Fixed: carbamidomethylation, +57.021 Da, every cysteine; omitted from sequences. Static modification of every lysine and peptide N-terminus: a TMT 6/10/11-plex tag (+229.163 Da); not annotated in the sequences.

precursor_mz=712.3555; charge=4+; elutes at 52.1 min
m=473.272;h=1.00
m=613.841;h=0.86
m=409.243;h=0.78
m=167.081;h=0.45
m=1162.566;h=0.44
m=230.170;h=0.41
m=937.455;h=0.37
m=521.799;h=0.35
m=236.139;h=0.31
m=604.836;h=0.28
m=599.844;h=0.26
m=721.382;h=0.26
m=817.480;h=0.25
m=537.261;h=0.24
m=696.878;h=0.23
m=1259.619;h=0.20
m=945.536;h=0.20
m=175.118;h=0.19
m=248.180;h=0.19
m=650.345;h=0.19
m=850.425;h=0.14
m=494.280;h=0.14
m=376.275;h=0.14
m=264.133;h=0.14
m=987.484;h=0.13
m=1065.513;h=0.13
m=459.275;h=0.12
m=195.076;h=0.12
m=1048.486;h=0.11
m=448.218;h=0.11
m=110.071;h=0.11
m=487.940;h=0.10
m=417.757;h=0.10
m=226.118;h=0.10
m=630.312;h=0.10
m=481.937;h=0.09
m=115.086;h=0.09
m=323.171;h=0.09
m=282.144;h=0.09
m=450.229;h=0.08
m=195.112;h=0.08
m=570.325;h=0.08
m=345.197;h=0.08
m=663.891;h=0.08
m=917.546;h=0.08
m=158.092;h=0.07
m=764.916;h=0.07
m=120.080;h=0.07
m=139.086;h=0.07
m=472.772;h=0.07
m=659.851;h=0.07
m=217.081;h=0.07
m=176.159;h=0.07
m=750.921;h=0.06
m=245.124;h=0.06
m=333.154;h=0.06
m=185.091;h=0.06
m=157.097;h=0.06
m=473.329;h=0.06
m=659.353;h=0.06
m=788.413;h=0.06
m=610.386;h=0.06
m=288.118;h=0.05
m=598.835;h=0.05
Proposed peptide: DKDQPPSPS(ph)PPPQSEALSSTSR
Estimated confidence: uncertain
Runners-up: DKDQPPS(ph)PSPPPQSEALSSTSR (uncertain)
Species: Homo sapiens
Fragment annotation, taking the likeliest candidate: 175.118 -> y1; 450.229 -> y4; 537.261 -> y5; 650.345 -> y6; 721.382 -> y7; 850.425 -> y8; 937.455 -> y9; 1065.513 -> y10; 1162.566 -> y11; 1259.619 -> y12; 630.312 -> y12++; 345.197 -> b1; 817.480 -> b3; 409.243 -> b3++; 945.536 -> b4; 473.272 -> b4++; 521.799 -> b5++; 570.325 -> b6++; 613.841 -> b7++; 158.092 -> y1-NH3; 245.124 -> y2-NH3; 1048.486 -> y10-NH3; 604.836 -> b7-H2O++; 696.878 -> b9-H3PO4++; 917.546 -> a4; 157.097 -> int(PS-CO); 167.081 -> int(PS-H2O); 185.091 -> int(PS); 195.112 -> int(PP); 217.081 -> int(SE); 226.118 -> int(QP); 264.133 -> int(PPS-H2O); 282.144 -> int(PPS); 288.118 -> int(SEA); 323.171 -> int(QPP); 230.170 -> tag ion

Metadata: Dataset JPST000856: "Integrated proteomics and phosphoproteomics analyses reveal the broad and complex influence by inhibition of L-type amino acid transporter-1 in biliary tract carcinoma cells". The sample is from Homo sapiens. Recorded for this sample: strain: KKU-100; material: biliary tract cancer cells; extract: IMAC phosphopeptide enrichment. Digestion enzyme: trypsin. Instrument | Q Exactive.